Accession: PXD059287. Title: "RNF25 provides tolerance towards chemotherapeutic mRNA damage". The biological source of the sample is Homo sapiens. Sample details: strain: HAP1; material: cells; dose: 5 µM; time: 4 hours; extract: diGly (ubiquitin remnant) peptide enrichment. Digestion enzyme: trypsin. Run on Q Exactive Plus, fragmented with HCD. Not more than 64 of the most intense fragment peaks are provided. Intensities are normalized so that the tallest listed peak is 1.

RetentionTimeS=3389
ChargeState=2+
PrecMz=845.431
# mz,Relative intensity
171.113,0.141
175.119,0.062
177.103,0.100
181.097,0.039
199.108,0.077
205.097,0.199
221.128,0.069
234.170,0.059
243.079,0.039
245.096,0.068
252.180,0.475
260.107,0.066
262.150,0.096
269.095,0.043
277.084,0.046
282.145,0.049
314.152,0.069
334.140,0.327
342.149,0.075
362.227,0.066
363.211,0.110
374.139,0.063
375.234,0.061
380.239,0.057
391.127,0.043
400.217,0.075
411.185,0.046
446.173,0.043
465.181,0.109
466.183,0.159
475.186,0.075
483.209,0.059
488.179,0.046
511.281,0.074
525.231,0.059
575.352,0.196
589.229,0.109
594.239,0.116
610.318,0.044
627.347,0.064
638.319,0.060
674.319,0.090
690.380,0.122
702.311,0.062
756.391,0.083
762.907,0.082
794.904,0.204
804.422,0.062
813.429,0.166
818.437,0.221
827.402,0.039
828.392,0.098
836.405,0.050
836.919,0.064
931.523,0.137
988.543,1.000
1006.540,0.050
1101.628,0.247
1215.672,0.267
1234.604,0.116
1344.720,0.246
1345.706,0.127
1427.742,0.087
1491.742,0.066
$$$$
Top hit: TPM[+15.9949]ENIGLQDSLLSR
Confidence in the match: confident
Modified residues: oxidation on M3
Calculated mass: 1688.8403 Da
Matched intensity: 58%
Cleavages seen: 13 of 14
Protein: DNA replication licensing factor MCM3 (MCM3, P25205)
Species: Homo sapiens
Measured neutral mass: 1688.847 Da
Peak identities:
ion	m/z
y1	175.12
y2	262.15
y3	375.23
y5	575.35
y6	690.38
y7	818.44
y8	931.52
y9	988.54
y10	1101.63
y11	1215.67
y12	1344.72
y13	1491.74
y14++	794.90
b2	199.11
b4	475.19
b5	589.23
b6	702.31
y13-CH4SO	1427.74
y14-CH4SO++	762.91
b2-H2O	181.10
b3-CH4SO	282.15
b4-CH4SO	411.19
b5-CH4SO	525.23
b6-CH4SO	638.32
a2	171.11
a6	674.32
prec-CH4SO++	813.43
prec-NH3++	836.92
internal PM[+15.9949]	245.10
internal M[+15.9949]E	277.08
internal PM[+15.9949]E	374.14
internal M[+15.9949]EN	391.13
internal PM[+15.9949]EN	488.18